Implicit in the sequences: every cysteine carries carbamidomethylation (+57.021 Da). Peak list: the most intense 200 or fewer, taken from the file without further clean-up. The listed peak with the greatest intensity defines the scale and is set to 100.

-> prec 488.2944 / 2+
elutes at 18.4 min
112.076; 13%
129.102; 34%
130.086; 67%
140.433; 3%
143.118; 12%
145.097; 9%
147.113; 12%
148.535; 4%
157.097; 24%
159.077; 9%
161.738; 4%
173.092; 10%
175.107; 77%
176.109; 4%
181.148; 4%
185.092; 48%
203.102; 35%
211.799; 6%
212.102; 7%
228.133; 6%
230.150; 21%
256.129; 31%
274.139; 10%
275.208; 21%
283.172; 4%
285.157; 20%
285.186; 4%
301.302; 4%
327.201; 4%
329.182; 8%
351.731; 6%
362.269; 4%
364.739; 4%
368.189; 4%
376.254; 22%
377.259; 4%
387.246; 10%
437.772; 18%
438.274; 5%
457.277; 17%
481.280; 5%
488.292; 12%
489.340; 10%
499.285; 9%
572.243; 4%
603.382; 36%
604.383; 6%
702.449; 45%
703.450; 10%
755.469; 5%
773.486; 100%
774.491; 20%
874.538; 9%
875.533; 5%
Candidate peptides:
* TTAVNITKK	confident
Formula: C42H78N12O14 | Theoretical neutral mass: 974.5760 Da | Mass error: -1.8 ppm | Residues whose order the peaks leave open: N5-I6
Assigned peaks: y1 (147.113) | y2 (275.208) | y3 (376.254) | y5 (603.382) | y6 (702.449) | y6^2 (351.731) | y7 (773.486) | y7^2 (387.246) | y8 (874.538) | y8^2 (437.772) | b2 (203.102) | b3 (274.139) | y1-18 (129.102) | y1-17 (130.086) | y7-18 (755.469) | b2-18 (185.092) | b3-18 (256.129) | a2 (175.107) | precursor^2 (488.292) | internal TA-28 (145.097) | internal TA (173.092) | internal NI (228.133) | internal TK (230.150) | internal AVN (285.157) | internal VNI (327.201) | internal NIT (329.182) | internal NITK (457.277) | a2 13C (176.109) | y3 13C (377.259) | y8^2 13C (438.274) | y5 13C (604.383) | y6 13C (703.450) | y7 13C (774.491)

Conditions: Peptides were produced with trypsin as the protease.